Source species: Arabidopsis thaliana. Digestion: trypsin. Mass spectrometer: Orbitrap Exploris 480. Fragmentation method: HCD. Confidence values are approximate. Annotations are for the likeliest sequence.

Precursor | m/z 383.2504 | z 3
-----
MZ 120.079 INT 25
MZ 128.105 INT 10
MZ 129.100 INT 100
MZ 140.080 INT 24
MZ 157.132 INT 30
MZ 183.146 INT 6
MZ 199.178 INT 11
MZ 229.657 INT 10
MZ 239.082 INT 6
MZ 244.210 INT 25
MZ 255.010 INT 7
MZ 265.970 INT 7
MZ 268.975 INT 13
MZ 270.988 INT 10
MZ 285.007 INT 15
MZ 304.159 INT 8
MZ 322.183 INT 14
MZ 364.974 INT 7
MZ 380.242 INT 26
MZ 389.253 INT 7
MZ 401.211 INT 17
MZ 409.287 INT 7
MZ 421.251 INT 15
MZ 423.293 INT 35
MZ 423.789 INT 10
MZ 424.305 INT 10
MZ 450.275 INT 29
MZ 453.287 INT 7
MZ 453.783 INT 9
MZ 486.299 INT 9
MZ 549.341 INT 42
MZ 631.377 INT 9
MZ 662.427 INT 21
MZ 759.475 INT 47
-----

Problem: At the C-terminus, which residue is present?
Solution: K, that is, lysine.

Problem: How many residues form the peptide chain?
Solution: It contains 9 residues.

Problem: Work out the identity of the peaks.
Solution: 450.275: y3 +FRK, 549.341: y4 +V, 662.427: y5 +L, 759.475: y6 +P, 380.242: y6(2+), 389.253: b3 +IKF, 486.299: b4 +P, 129.100: y1-H2O, 120.079: F immonium

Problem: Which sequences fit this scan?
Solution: IKFPLVFRK
Assignment confidence: near certain, 99%

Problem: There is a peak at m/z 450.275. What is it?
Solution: That's y3 at m/z 450.275, in other words the last 3 residues (FRK), charge 1+.

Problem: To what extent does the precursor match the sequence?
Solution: The m/z should be 383.2499 in theory, so the error is +1.4 ppm.

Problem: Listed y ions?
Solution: y3, y4, y5 and y6.

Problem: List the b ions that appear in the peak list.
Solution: b3 and b4.